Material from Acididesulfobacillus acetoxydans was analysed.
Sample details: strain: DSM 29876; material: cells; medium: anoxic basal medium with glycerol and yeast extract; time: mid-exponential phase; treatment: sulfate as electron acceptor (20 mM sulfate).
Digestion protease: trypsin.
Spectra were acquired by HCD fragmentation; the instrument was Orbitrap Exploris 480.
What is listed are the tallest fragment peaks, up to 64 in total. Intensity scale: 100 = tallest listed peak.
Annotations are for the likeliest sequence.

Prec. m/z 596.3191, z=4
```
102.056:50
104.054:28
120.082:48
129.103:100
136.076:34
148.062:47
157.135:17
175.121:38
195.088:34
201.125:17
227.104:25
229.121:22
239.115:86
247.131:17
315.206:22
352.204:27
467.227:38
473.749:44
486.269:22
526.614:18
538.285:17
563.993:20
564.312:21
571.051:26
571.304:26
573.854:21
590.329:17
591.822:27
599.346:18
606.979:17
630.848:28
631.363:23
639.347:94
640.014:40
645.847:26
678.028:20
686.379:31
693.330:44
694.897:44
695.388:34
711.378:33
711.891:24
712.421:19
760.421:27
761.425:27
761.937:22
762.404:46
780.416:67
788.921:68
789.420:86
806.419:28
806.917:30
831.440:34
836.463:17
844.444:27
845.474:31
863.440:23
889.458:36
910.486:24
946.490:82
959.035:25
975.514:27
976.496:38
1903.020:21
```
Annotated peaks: 175.121 = y1, 694.897 = y11^2, 760.421 = y12^2, 788.921 = y13^2, 845.474 = y14^2, 563.993 = y14^3, 639.347 = y16^3, 239.115 = b2, 352.204 = b3, 467.227 = b4, 693.330 = b6, 806.419 = b7, 863.440 = b8, 686.379 = y11-NH3^2, 780.416 = y13-NH3^2, 836.463 = y14-H2O^2, 591.822 = precursor-H2O^4, 102.056 = immonium E, 104.054 = immonium M, 120.082 = immonium F, 789.420 = y13^2 iso1
Peptide matches:
- THIDPELGMQDFIAREVVRR | 90%
Molecular formula: C103H168N32O31S | Precursor mass error: +8.3 ppm | Matched intensity: 42% | Bonds covered: 8 of 19 | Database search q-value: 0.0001